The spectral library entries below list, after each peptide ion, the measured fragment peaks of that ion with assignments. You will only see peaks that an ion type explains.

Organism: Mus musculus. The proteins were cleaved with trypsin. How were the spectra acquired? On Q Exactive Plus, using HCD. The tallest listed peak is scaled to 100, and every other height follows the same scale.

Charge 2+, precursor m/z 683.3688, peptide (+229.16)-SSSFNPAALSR
112.087 11 immonium R-17
120.081 12 immonium F
158.093 20 y1-17
169.097 15 internal-PA
175.119 72 y1
230.170 100 tag ion
240.134 23 internal-PAA
245.124 18 y2-17
262.118 7 internal-FN
262.151 7 y2
289.207 12 a1
317.202 28 b1
353.218 7 internal-PAAL
358.208 7 y3-17
376.239 6 a2
404.234 10 b2
446.273 7 y4
491.266 26 b3
597.334 5 y6-17
610.340 10 a4
614.362 26 y6
638.334 24 b4
674.363 16 p-18^2
711.379 6 y7-17
724.381 8 a5
728.406 9 y7
752.378 80 b5
849.429 5 b6
875.469 6 y8
920.464 16 b7
962.503 6 y9
963.504 8 a8
991.501 15 b8
1049.537 15 y10
Confidence: confident, 99%

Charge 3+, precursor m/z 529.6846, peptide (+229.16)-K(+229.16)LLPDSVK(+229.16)
230.169 100 tag ion
294.217 48 b1^2
350.758 62 b2^2
376.274 58 y1
407.300 76 b3^2
475.342 9 y2
513.340 28 b5^2
556.854 5 b6^2
562.373 43 y3
587.426 12 b1
677.400 13 y4
700.510 10 b2
774.452 52 y5
813.593 4 b3
Confidence: confident, 99%